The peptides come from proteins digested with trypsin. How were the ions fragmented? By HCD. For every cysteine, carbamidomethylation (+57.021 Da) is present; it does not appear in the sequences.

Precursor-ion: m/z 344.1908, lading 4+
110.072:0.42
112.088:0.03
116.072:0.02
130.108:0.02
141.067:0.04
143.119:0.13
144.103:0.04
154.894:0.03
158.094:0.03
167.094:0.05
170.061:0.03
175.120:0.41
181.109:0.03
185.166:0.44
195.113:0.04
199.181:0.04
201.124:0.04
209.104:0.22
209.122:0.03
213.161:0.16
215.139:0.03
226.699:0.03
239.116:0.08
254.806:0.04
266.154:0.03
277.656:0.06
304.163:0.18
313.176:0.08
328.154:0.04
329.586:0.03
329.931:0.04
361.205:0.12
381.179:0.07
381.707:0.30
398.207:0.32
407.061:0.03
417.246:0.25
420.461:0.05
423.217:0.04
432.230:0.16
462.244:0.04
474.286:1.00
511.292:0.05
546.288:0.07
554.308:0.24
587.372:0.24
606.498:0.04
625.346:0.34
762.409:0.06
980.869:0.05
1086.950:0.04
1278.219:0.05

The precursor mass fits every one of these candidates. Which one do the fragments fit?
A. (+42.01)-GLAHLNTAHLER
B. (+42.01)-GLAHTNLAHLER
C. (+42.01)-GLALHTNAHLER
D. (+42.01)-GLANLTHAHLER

Choice D ((+42.01)-GLANLTHAHLER). Count the b and y ions that match: 8 for A, 8 for B, 8 for C and 14 for D.

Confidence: 0.99
Interpreted peaks: 110.072 (H immonium), 112.088 (R-NH3 immonium), 158.094 (y(1)-NH3), 175.120 (y(1)), 181.109 (HA-CO internal), 195.113 (b(2)-H2O), 209.104 (HA internal), 209.122 (y(5)+++), 215.139 (LT internal), 239.116 (TH internal), 254.806 (y(6)+++), 266.154 (b(3)-H2O), 277.656 (y(4)++), 304.163 (y(2)), 313.176 (y(5)++), 381.179 (b(4)-NH3), 381.707 (y(6)++), 398.207 (b(4)), 417.246 (y(3)), 432.230 (y(7)++), 511.292 (b(5)), 554.308 (y(4)), 625.346 (y(5)), 762.409 (y(6))